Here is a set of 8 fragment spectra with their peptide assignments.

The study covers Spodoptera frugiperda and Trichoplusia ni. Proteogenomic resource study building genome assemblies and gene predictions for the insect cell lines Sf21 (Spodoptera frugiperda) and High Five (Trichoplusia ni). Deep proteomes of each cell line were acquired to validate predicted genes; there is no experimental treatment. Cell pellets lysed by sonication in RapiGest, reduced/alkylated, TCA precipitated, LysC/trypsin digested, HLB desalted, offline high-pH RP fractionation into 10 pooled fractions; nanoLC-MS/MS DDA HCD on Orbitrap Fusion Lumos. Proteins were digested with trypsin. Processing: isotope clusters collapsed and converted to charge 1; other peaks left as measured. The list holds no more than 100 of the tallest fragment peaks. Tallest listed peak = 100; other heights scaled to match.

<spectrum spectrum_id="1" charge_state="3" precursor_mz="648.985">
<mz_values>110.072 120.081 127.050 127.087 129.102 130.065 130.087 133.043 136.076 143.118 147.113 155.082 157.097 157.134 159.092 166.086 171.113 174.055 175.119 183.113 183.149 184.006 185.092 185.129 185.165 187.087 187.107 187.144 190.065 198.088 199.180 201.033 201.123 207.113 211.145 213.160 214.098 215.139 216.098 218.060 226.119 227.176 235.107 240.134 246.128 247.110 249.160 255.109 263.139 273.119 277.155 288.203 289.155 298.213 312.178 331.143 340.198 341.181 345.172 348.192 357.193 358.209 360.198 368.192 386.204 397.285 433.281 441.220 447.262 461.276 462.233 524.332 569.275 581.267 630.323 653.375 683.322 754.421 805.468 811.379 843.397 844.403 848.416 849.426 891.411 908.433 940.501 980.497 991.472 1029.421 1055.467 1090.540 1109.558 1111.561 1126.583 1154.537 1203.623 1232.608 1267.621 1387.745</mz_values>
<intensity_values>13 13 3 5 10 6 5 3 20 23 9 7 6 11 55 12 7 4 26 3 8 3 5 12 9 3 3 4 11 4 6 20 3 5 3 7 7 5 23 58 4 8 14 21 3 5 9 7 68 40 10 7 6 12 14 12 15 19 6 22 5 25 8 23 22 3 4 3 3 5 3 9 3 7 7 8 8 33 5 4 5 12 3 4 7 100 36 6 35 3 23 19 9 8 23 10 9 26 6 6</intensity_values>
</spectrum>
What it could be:
  GC(+57.02)LYAILVM(+15.99)PQNQEHR, high
Ion assignments: 110.072 (imm. H) | 133.043 (imm. C(cam)) | 136.076 (imm. Y) | 175.119 (y1+) | 190.065 (a2+) | 218.060 (b2+) | 298.213 (int AIL) | 312.178 (y2+) | 331.143 (b3+) | 348.192 (int LYA) | 360.198 (int LVM(+15.99)) | 441.220 (y3+) | 461.276 (int LYAI) | 569.275 (y4+) | 683.322 (y5+) | 811.379 (y6+) | 891.411 (y7-NH3+) | 908.433 (y7+) | 991.472 (y8-CH4SO+) | 1055.467 (y8+) | 1090.540 (y9-CH4SO+) | 1154.537 (y9+) | 1203.623 (y10-CH4SO+) | 1267.621 (y10+) | 1387.745 (y12-CH4SO+)

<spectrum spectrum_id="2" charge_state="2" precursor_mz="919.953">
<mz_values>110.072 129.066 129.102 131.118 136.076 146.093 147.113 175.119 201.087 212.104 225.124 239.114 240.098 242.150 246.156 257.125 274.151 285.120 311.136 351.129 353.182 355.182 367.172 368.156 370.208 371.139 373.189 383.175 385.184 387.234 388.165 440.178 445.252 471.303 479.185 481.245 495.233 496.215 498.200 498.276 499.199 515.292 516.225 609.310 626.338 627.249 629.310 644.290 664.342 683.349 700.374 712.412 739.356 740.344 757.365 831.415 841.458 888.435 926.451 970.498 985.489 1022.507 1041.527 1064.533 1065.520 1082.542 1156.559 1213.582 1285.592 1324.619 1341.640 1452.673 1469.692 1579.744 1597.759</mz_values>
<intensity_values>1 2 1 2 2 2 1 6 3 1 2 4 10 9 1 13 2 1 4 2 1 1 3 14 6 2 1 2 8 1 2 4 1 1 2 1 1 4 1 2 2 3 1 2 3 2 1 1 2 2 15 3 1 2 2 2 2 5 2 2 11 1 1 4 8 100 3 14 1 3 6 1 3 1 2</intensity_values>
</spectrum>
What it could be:
  IQQQQMPPGMPSAAQAR, high
Ion assignments: 175.119 (y1+) | 225.124 (b2-NH3+) | 242.150 (b2+) | 246.156 (y2+) | 257.125 (int QQ) | 353.182 (b3-NH3+) | 370.208 (b3+) | 383.175 (int MPPG) | 385.184 (int QQQ) | 388.165 (int QQM) | 445.252 (y4+) | 481.245 (b4-NH3+) | 516.225 (int QQQM) | 683.349 (y7-NH3+) | 700.374 (y7+) | 739.356 (b6-H2O+) | 740.344 (b6-NH3+) | 757.365 (b6+) | 831.415 (y8+) | 888.435 (y9+) | 985.489 (y10+) | 1064.533 (y11-H2O+) | 1065.520 (y11-NH3+) | 1082.542 (y11+) | 1213.582 (y12+) | 1324.619 (y13-NH3+) | 1341.640 (y13+) | 1452.673 (y14-NH3+) | 1469.692 (y14+) | 1579.744 (y15-H2O+) | 1597.759 (y15+)

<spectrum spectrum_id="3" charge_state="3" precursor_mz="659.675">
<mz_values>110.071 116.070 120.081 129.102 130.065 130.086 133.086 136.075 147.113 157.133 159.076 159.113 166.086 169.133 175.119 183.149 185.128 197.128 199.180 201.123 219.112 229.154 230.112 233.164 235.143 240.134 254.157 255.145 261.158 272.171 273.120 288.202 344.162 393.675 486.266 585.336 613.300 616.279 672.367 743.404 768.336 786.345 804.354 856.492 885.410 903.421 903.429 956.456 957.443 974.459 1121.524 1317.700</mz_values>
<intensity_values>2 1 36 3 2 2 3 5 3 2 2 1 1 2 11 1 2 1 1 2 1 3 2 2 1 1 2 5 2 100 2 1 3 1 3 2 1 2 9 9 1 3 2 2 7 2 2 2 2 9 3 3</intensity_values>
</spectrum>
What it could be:
  TGNPVM(+15.99)STVAFLASVVDPR, high
Ion assignments: 120.081 (imm. F) | 157.133 (int LA-CO) | 159.076 (b2+) | 169.133 (int PV-CO) | 175.119 (y1+) | 185.128 (int LA) | 197.128 (int PV) | 201.123 (int TV) | 219.112 (int AF) | 233.164 (int FL-CO) | 255.145 (y2-NH3+) | 261.158 (int FL) | 272.171 (y2+) | 273.120 (b3+) | 344.162 (int PVM(+15.99)) | 486.266 (y4+) | 585.336 (y5+) | 616.279 (b6+) | 672.367 (y6+) | 743.404 (y7+) | 786.345 (b8-H2O+) | 804.354 (b8+) | 856.492 (y8+) | 885.410 (b9-H2O+) | 903.421 (b9+) | 956.456 (b10-H2O+) | 974.459 (b10+) | 1121.524 (b11+)

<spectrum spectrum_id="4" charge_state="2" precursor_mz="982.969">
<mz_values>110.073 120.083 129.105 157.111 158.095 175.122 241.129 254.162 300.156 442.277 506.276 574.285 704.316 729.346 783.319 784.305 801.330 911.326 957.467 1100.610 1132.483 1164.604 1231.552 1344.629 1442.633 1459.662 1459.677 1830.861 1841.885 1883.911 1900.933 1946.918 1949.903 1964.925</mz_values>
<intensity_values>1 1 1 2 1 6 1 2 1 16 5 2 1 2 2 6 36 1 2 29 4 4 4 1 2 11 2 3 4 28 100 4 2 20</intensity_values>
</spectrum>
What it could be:
  RPASNC(+57.02)DPYAVIDALM(+15.99)R, fairly high
Ion assignments: 158.095 (y1-NH3+) | 175.122 (y1+) | 254.162 (b2+) | 300.156 (int IDA) | 442.277 (y4-CH4SO+) | 506.276 (y4+) | 574.285 (y10-NH3++) | 783.319 (b7-H2O+) | 784.305 (b7-NH3+) | 801.330 (b7+) | 1100.610 (y10-CH4SO+) | 1132.483 (b10+) | 1164.604 (y10+) | 1231.552 (b11+) | 1344.629 (b12+) | 1442.633 (b13-NH3+) | 1459.662 (b13+) | 1964.925 (precursor+)

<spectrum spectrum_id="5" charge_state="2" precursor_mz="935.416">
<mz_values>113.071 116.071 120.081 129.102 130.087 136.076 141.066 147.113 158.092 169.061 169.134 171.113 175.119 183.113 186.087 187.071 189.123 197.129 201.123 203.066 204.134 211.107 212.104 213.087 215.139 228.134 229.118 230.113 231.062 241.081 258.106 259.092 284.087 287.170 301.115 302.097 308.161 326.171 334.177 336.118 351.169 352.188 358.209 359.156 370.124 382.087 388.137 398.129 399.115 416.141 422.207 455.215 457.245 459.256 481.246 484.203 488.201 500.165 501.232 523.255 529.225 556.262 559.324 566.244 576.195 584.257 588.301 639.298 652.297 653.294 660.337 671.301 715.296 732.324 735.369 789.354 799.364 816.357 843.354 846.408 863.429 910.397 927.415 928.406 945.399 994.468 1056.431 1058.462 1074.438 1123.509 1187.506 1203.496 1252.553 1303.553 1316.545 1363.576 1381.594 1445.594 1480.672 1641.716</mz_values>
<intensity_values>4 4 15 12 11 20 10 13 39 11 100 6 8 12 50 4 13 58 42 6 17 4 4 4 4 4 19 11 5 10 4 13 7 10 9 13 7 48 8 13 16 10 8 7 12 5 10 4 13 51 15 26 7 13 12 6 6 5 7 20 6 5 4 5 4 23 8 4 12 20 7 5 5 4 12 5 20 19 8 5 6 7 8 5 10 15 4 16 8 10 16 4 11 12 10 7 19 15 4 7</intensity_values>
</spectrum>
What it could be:
  EVPVEEEMQFETAM(+15.99)GK, high
Ion assignments: 120.081 (imm. F) | 129.102 (y1-H2O+) | 130.087 (y1-NH3+) | 147.113 (y1+) | 201.123 (a2+) | 204.134 (y2+) | 211.107 (b2-H2O+) | 229.118 (b2+) | 287.170 (y3-CH4SO+) | 308.161 (b3-H2O+) | 326.171 (b3+) | 351.169 (y3+) | 358.209 (y4-CH4SO+) | 370.124 (int EEE-H2O) | 388.137 (int EEE) | 422.207 (y4+) | 455.215 (y8-H2O++) | 459.256 (y5-CH4SO+) | 523.255 (y5+) | 584.257 (int PVEEE) | 588.301 (y6-CH4SO+) | 652.297 (y6+) | 715.296 (int PVEEEM) | 735.369 (y7-CH4SO+) | 799.364 (y7+) | 863.429 (y8-CH4SO+) | 910.397 (y8-NH3+) | 927.415 (y8+) | 994.468 (y9-CH4SO+) | 1058.462 (y9+) | 1123.509 (y10-CH4SO+) | 1187.506 (y10+) | 1252.553 (y11-CH4SO+) | 1316.545 (y11+) | 1381.594 (y12-CH4SO+) | 1445.594 (y12+) | 1480.672 (y13-CH4SO+) | 1641.716 (y14+)

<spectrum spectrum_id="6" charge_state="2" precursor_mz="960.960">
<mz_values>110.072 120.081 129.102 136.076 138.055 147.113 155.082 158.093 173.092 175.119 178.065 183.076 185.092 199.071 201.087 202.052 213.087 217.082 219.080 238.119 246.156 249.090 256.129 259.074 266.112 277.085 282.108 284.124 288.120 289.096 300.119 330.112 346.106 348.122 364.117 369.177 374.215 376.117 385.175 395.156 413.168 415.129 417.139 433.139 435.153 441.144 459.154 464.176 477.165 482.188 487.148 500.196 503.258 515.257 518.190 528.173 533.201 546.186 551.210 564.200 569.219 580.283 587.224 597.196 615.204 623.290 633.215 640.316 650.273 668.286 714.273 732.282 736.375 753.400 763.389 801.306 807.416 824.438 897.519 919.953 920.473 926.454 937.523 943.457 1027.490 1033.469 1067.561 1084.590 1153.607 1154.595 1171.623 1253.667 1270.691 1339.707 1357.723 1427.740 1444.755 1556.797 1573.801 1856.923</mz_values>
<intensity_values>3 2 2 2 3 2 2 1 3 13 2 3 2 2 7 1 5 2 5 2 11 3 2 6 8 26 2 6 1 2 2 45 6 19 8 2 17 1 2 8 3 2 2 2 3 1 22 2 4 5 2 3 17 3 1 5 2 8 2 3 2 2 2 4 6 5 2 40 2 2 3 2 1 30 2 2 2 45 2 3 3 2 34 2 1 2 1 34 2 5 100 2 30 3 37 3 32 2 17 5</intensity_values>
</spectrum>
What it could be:
  EAM(+15.99)ESSVSFLALHEQAR, high
Ion assignments: 110.072 (imm. H) | 120.081 (imm. F) | 158.093 (y1-NH3+) | 173.092 (a2+) | 175.119 (y1+) | 183.076 (b2-H2O+) | 199.071 (int ES-H2O) | 201.087 (b2+) | 217.082 (int ES) | 219.080 (int AM(+15.99)) | 246.156 (y2+) | 249.090 (int M(+15.99)E-CO) | 259.074 (int M(+15.99)E-H2O) | 277.085 (int M(+15.99)E) | 284.124 (b3-CH4SO+) | 330.112 (b3-H2O+) | 346.106 (int M(+15.99)ES-H2O) | 348.122 (b3+) | 364.117 (int M(+15.99)ES) | 374.215 (y3+) | 413.168 (b4-CH4SO+) | 435.153 (int AM(+15.99)ES) | 459.154 (b4-H2O+) | 477.165 (b4+) | 500.196 (b5-CH4SO+) | 503.258 (y4+) | 546.186 (b5-H2O+) | 564.200 (b5+) | 623.290 (y5-NH3+) | 633.215 (b6-H2O+) | 640.316 (y5+) | 732.282 (b7-H2O+) | 736.375 (y6-NH3+) | 753.400 (y6+) | 807.416 (y7-NH3+) | 824.438 (y7+) | 937.523 (y8+) | 1067.561 (y9-NH3+) | 1084.590 (y9+) | 1153.607 (y10-H2O+) | 1154.595 (y10-NH3+) | 1171.623 (y10+) | 1253.667 (y11-NH3+) | 1270.691 (y11+) | 1339.707 (y12-H2O+) | 1357.723 (y12+) | 1427.740 (y13-NH3+) | 1444.755 (y13+) | 1573.801 (y14+)

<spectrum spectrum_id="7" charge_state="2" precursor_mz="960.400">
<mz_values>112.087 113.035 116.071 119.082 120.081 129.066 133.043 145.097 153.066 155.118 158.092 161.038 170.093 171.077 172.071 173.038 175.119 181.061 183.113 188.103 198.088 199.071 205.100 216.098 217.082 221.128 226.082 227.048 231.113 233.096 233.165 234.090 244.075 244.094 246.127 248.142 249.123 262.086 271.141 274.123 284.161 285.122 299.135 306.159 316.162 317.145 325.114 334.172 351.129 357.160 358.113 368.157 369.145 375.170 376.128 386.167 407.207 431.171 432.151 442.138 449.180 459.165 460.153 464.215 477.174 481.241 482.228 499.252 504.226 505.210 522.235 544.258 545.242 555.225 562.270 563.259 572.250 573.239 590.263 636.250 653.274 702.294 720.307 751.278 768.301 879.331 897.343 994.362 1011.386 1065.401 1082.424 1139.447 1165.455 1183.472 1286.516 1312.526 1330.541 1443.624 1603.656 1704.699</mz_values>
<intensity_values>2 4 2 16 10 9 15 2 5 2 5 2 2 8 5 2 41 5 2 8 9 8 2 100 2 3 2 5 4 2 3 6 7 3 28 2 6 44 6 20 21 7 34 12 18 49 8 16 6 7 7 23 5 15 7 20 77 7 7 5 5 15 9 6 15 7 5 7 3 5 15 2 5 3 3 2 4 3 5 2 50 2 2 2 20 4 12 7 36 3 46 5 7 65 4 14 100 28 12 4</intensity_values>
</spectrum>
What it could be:
  TNTC(+57.02)IFTANEDMDTMR, high
Ion assignments: 112.087 (imm. R-NH3) | 120.081 (imm. F) | 133.043 (imm. C(cam)) | 158.092 (y1-NH3+) | 175.119 (y1+) | 188.103 (a2+) | 198.088 (b2-H2O+) | 199.071 (b2-NH3+) | 205.100 (int TM-CO) | 216.098 (b2+) | 217.082 (int DT) | 221.128 (int FT-CO) | 226.082 (int NE-H2O) | 231.113 (int FT-H2O) | 233.096 (int TM) | 234.090 (int TC(+57.02)-CO) | 244.075 (int TC(+57.02)-H2O) | 244.094 (int NE) | 246.127 (int C(+57.02)I-CO) | 249.123 (int FT) | 262.086 (int TC(+57.02)) | 274.123 (int C(+57.02)I) | 299.135 (b3-H2O+) | 306.159 (y2+) | 317.145 (b3+) | 357.160 (int TC(+57.02)I-H2O) | 375.170 (int TC(+57.02)I) | 376.128 (int NTC(+57.02)) | 407.207 (y3+) | 449.180 (a4+) | 459.165 (b4-H2O+) | 460.153 (b4-NH3+) | 477.174 (b4+) | 504.226 (y4-H2O+) | 505.210 (y4-NH3+) | 522.235 (y4+) | 572.250 (b5-H2O+) | 573.239 (b5-NH3+) | 590.263 (b5+) | 636.250 (y5-NH3+) | 653.274 (y5+) | 720.307 (b6-NH3+) | 751.278 (y6-NH3+) | 768.301 (y6+) | 879.331 (y7-H2O+) | 897.343 (y7+) | 994.362 (y8-NH3+) | 1011.386 (y8+) | 1065.401 (y9-NH3+) | 1082.424 (y9+) | 1165.455 (y10-H2O+) | 1183.472 (y10+) | 1312.526 (y11-H2O+) | 1330.541 (y11+) | 1443.624 (y12+) | 1603.656 (y13+) | 1704.699 (y14+)

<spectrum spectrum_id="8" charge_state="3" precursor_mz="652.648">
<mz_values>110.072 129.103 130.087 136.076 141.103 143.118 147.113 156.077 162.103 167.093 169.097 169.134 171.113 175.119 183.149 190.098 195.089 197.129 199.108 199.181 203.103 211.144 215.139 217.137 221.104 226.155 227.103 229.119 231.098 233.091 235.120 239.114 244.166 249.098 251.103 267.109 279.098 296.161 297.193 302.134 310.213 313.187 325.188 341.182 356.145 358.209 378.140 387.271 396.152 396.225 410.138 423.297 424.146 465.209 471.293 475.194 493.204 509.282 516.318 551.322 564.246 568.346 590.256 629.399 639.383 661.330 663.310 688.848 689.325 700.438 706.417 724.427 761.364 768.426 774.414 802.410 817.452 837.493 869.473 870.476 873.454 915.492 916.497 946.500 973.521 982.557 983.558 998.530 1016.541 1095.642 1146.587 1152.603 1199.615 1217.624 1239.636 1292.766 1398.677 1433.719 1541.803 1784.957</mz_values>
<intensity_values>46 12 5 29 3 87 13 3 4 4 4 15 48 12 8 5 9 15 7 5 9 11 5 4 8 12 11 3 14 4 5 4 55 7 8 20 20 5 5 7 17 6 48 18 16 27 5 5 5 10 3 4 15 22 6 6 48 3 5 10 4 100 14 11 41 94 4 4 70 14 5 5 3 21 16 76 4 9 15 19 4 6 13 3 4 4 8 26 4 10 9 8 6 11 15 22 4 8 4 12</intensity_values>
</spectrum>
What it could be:
  YDMLGHSGEEHALELVR, fairly high
Ion assignments: 110.072 (imm. H) | 136.076 (imm. Y) | 175.119 (y1+) | 251.103 (a2+) | 279.098 (b2+) | 387.271 (y3+) | 410.138 (b3+) | 516.318 (y4+) | 629.399 (y5+) | 688.848 (y12++) | 700.438 (y6+) | 837.493 (y7+) | 1152.603 (y10+) | 1239.636 (y11+) | 1433.719 (y13+)